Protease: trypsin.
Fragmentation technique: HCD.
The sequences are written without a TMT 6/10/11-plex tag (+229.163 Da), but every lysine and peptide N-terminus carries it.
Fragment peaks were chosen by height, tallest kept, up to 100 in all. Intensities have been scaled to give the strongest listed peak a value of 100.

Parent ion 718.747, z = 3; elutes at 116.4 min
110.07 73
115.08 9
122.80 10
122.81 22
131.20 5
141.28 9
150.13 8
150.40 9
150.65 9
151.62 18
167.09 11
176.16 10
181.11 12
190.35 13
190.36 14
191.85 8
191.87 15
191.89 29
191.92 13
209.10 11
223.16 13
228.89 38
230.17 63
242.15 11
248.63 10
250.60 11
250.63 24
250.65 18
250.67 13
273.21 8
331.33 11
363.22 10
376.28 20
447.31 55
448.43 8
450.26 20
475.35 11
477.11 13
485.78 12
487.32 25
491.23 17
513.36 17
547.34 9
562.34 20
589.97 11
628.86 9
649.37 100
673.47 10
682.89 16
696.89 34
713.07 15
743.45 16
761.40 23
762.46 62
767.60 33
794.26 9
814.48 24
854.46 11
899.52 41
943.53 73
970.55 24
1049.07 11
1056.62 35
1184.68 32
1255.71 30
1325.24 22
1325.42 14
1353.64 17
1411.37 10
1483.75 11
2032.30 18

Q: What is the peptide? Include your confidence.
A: GLITEAELQAHLSDAK
Confidence: 0.99

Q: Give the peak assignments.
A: 376.28 is y1 +K, 447.31 is y2 +A, 562.34 is y3 +D, 649.37 is y4 +S, 762.46 is y5 +L, 899.52 is y6 +H, 450.26 is y6 2+, 970.55 is y7 +A, 485.78 is y7 2+, 513.36 is b3 +GLI, 743.45 is b5 +TE, 814.48 is b6 +A, 943.53 is b7 +E, 1056.62 is b8 +L, 1184.68 is b9 +Q, 1255.71 is b10 +A, 696.89 is b11 2+ +H, 854.46 is b14 2+ +LSD, 713.07 is precursor-NH3 3+, 181.11 is internal-AH-CO, 209.10 is internal-AH, 242.15 is internal-LQ, 110.07 is H immonium, 230.17 is intact tag

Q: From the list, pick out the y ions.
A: y1, y2, y3, y4, y5, y6 and y7.

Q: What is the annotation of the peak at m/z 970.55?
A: That's y7 at m/z 970.55, in other words the last 7 residues (AHLSDAK), charge 1+.